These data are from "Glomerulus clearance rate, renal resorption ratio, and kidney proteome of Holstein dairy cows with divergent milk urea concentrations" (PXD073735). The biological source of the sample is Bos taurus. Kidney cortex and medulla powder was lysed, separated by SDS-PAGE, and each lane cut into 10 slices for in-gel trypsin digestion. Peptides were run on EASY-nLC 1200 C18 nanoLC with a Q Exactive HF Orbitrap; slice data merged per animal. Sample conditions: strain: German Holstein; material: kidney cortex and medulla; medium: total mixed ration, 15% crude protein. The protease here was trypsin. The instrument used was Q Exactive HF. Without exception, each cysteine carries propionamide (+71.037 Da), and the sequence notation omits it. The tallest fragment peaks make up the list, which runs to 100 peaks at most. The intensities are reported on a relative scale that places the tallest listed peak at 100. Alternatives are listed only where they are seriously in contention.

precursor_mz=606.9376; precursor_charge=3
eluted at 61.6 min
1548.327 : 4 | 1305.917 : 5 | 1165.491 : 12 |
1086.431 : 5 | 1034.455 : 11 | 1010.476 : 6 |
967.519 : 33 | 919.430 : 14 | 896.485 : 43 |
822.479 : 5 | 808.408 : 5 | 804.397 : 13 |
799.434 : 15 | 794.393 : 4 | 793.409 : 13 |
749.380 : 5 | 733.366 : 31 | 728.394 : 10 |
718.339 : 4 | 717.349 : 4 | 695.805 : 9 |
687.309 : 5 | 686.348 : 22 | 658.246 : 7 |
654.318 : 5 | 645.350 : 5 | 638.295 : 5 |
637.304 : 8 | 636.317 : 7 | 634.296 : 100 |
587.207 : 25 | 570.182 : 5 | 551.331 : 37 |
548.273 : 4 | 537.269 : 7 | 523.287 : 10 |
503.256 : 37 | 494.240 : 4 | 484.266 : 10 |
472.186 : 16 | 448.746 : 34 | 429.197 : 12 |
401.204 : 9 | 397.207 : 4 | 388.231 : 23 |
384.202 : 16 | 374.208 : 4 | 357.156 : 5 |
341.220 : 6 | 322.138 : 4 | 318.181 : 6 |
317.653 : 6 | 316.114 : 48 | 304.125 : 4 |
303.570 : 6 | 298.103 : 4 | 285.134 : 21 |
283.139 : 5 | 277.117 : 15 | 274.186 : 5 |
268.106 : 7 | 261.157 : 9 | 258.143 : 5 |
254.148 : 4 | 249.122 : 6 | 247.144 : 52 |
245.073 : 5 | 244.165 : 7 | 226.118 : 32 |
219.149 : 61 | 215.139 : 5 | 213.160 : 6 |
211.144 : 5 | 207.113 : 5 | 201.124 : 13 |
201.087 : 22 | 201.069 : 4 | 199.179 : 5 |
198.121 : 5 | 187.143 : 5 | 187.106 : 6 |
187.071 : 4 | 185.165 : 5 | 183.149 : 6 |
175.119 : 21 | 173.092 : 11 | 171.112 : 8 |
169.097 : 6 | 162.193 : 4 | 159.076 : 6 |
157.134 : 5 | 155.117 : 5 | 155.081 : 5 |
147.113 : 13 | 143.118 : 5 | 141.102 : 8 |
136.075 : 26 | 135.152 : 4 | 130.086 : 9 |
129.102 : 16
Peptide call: AEDLPQMDDAVMDNVR
Confidence: almost certain, 99%
Mods: none
Monoisotopic mass: 1817.7924 Da
Backbone bonds with an ion: 13 of 15
From protein: Dysferlin (DYSF, A6QQP7)
Fragment matches: 634.296: y5 | 316.114: b3 | 503.256: y4 | 733.366: y6 | 388.231: y3 | 201.087: b2 | 175.119: y1 | 472.186: PQMD internal | 919.430: y8 | 804.397: y7 | 429.197: b4 | 1165.491: y10 | 1034.455: y9 | 173.092: a2 | 401.204: a4 | 695.805: y12^2 | 658.246: PQMDDA internal | 317.653: y5^2 | 357.156: PQM internal | 1086.431: b10 | 274.186: y2 | 298.103: b3-H2O
Likely also present: FVAPLYYVNK/2 at m/z 607.34, with 147.113: y1 | 247.144: b2 | 261.157: y2 | 318.181: b3 | 523.287: y4 | 686.348: y5 | 799.434: y6 | 896.485: y7 | 967.519: y8